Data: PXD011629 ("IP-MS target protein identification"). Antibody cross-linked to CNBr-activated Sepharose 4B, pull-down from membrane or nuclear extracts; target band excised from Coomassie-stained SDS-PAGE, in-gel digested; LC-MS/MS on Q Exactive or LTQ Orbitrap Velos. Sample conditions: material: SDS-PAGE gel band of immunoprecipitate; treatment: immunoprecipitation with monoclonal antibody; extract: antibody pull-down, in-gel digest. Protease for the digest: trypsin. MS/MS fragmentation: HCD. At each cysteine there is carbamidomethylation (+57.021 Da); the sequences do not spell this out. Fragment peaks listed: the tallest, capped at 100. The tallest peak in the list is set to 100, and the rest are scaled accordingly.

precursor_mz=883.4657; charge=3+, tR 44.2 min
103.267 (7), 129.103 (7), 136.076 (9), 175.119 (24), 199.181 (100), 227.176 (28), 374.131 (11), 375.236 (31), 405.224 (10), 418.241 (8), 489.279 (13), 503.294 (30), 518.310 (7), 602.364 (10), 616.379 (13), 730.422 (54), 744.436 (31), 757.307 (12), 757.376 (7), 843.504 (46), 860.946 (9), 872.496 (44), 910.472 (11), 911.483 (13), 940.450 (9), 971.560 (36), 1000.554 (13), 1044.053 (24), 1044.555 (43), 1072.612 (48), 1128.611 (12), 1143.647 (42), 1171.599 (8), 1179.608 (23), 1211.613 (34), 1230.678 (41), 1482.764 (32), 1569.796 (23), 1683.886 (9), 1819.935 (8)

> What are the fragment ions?
175.119 → y_1
375.236 → y_3
503.294 → y_4
616.379 → y_5
744.436 → y_6
872.496 → y_7
1000.554 → y_8
1128.611 → y_9
1482.764 → y_12
1569.796 → y_13
1819.935 → y_15
910.472 → y_15^2+
1044.053 → y_18^2+
1211.613 → y_21^2+
227.176 → b_2
1179.608 → y_21-64^2+
199.181 → a_2
405.224 → PGIH internal
518.310 → PGIHL internal
1044.555 → y_18^2+ M+1

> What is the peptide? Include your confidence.
LISTM[Oxidation]PGIHLSPEQQQQQLQSLR 0.99